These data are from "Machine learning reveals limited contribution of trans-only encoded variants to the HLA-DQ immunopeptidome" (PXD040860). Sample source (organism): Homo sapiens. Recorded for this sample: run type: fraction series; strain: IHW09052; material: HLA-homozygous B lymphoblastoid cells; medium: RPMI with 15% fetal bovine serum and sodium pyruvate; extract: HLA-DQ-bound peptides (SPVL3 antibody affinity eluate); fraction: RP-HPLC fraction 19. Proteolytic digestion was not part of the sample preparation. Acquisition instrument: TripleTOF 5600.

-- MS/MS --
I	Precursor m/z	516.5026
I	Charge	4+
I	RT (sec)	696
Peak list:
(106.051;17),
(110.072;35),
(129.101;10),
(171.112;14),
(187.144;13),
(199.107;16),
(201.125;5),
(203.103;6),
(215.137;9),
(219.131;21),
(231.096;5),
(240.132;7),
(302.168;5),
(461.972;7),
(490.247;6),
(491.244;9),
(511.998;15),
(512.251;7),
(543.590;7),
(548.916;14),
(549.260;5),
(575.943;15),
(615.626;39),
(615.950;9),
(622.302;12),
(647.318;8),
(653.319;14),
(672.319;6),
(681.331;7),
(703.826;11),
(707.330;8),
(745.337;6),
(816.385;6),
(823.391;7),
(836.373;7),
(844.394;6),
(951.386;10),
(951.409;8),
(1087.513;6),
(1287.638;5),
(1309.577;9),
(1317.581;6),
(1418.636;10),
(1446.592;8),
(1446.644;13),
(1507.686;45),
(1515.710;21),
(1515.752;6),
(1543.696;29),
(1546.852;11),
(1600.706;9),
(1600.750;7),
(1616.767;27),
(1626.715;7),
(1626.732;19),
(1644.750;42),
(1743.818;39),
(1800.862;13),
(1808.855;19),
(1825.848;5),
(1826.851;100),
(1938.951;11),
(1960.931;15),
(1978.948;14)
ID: TPTEKDEYACRVNHVTLS (confidence 90%)
Mods: none | Molecular formula: C87H139N25O31S | Calculated monoisotopic mass: 2061.9790 Da | Error: +1.1 ppm | Cleavages seen: 8 of 17 | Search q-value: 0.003 | Residues the ladder does not order: T3-D6, E7-N13
Identified fragments:
mz,ion
106.051,y1
110.072,imm. H
171.112,a2
187.144,int(TL-CO)
199.107,b2
201.125,y2-H2O
203.103,int(TE-CO)
215.137,int(TL)
219.131,y2
231.096,int(TE)
302.168,y3-H2O
491.244,y17++++
511.998,precursor-H2O++++
512.251,precursor-NH3++++
548.916,b14+++
615.626,b16+++
622.302,y16+++
653.319,b17+++
672.319,b6
745.337,b13-H2O++
1507.686,b13
1616.767,y14-H2O
1626.732,b14-H2O
1644.750,b14
1743.818,b15
1826.851,b16-H2O